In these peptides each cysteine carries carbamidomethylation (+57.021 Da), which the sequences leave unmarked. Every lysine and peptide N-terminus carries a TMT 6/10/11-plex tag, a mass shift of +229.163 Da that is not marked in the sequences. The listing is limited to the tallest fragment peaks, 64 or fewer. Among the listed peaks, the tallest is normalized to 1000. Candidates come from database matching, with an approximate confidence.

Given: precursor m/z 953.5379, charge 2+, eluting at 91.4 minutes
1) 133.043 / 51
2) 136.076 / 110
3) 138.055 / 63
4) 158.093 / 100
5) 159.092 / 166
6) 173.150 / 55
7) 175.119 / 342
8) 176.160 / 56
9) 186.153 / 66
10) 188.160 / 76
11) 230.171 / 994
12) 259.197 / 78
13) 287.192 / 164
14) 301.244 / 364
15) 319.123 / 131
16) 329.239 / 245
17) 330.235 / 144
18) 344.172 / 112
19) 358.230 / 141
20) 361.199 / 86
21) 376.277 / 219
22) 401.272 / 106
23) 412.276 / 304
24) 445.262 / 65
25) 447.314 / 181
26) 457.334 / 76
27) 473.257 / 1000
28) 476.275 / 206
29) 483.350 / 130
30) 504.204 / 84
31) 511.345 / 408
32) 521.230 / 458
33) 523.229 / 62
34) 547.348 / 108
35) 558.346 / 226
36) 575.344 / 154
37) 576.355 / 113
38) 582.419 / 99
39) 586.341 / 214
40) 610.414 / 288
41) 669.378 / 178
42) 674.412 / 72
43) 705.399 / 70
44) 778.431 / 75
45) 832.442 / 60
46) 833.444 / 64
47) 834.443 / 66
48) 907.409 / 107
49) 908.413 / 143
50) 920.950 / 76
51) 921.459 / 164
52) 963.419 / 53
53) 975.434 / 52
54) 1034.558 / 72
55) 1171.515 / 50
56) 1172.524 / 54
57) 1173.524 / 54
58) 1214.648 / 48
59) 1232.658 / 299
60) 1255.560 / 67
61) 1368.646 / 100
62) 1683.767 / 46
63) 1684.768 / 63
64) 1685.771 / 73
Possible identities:
1. VM(ox)VVPTLSEEEAK	near certain
Modified residues: oxidation on M2
Theoretical neutral mass: 1905.0535 Da
Matched intensity: 44%
Bonds covered: 10 of 12
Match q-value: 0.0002
From protein: Peroxiredoxin-6 (Prdx6, O08709)
Neutral mass: 1905.061 Da
Specificity: one end was not made by the enzyme
Peak assignments: whole tag at 230.171 | a1 at 301.244 | b1 at 329.239 | y1 at 376.277 | b2-CH4SO at 412.276 | y2 at 447.314 | b2 at 476.275 | b3-CH4SO at 511.345 | a3 at 547.348 | y3-H2O at 558.346 | b3 at 575.344 | y3 at 576.355 | b4-CH4SO at 610.414 | b4 at 674.412 | y4 at 705.399 | y5 at 834.443 | y7 at 1034.558 | y9-H2O at 1214.648 | y9 at 1232.658

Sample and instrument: The material is from Mus musculus. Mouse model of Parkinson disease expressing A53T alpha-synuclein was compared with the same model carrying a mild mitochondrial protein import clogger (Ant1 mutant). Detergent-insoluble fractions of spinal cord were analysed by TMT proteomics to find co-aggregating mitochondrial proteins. Proteolysis was carried out with trypsin. The instrument used was Orbitrap Fusion Lumos.